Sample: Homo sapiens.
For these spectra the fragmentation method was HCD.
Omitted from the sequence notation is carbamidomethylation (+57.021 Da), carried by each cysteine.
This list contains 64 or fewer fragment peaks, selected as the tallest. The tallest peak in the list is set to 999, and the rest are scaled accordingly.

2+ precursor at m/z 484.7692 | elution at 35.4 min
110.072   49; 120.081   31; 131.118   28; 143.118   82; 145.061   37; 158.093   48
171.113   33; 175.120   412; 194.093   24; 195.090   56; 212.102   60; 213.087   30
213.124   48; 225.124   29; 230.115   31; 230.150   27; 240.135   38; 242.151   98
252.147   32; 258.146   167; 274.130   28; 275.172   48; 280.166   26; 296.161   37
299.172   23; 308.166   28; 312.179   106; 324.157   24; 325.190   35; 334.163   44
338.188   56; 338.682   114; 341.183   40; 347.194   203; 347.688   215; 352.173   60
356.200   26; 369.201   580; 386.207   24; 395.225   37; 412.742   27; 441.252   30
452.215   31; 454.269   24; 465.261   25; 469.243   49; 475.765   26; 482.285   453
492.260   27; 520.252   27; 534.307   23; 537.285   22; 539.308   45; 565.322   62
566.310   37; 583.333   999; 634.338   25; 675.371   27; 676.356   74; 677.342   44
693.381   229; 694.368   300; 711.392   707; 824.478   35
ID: SGIQTIGHR - 99%
Mods: none
Monoisotopic mass: 967.5199 Da
Mass error: +4.0 ppm
Backbone bonds with an ion: 8 of 8
Protein: Splicing factor 3B subunit 3 (SF3B3, Q15393)
Species: Homo sapiens
Observed mass: 967.524 Da
Identified fragments:
ion	m/z
Imm-H	110.07
internal GI-CO	143.12
b2	145.06
y1-NH3	158.09
internal GI	171.11
y1	175.12
internal GH	195.09
internal QT-H2O	212.10
internal QT	230.12
a3	230.15
b3-H2O	240.14
internal IQ	242.15
b3	258.15
internal GIQ	299.17
y2	312.18
y6-H2O++	347.19
y6-NH3++	347.69
y3-NH3	352.17
y6++	356.20
y3	369.20
b4	386.21
y7++	412.74
y8++	441.25
y4-NH3	465.26
b5-H2O	469.24
precursor-H2O++	475.77
y4	482.29
y5-H2O	565.32
y5-NH3	566.31
y5	583.33
y6-H2O	693.38
y6-NH3	694.37
y6	711.39
y7	824.48